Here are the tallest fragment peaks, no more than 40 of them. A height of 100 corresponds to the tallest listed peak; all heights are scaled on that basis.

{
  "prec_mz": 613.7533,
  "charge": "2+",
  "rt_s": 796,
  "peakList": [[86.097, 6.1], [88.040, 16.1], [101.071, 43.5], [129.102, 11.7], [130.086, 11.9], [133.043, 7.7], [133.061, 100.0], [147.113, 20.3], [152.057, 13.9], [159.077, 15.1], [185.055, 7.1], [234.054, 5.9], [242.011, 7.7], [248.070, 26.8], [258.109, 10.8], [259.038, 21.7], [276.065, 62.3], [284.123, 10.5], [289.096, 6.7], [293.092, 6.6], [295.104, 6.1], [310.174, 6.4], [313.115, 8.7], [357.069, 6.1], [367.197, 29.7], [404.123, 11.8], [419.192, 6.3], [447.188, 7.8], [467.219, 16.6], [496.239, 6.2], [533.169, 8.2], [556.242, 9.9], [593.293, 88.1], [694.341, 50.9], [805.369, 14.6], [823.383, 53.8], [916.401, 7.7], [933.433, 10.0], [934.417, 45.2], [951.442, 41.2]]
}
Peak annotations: y1 +K = 147.113; y2 +Y = 310.174; y3 +G = 367.197; y4 +E = 496.239; y5 +P = 593.293; y6 +T = 694.341; y7 +E = 823.383; y8 +Q = 951.442; y9^2 +C[Carbamidomethyl] = 556.242; b2 +DC[Carbamidomethyl] = 276.065; b3 +Q = 404.123; b4 +E = 533.169; y1-H2O = 129.102; y1-NH3 = 130.086; y7-H2O = 805.369; y8-H2O = 933.433; y8-NH3 = 934.417; y8-H2O^2 = 467.219; a1 = 88.040; a2 = 248.070; int. QE = 258.109; int. PEG = 284.123; int. C[Carbamidomethyl]Q = 289.096; int. PEGY = 447.188; immonium Q = 101.071; immonium C(cam) = 133.043
Best match: DC[Carbamidomethyl]QETPEGYK (0.99)
Modifications: carbamidomethylation on C2 | Intensity explained: 74% | Bonds covered: 9 of 9 | Protein match: Filamin-B (FLNB, O75369) | Residues whose order the peaks leave open: none

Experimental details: This sample is of Homo sapiens origin. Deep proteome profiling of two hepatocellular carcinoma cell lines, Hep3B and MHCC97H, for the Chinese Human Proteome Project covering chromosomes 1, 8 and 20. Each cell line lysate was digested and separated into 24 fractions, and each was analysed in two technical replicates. Recorded for this sample: run type: fraction series; strain: Hep3B; material: cells; health: hepatocellular carcinoma; method: Q Exactive, data-dependent LC-MS/MS; fraction: fraction 5. Frag. method: HCD.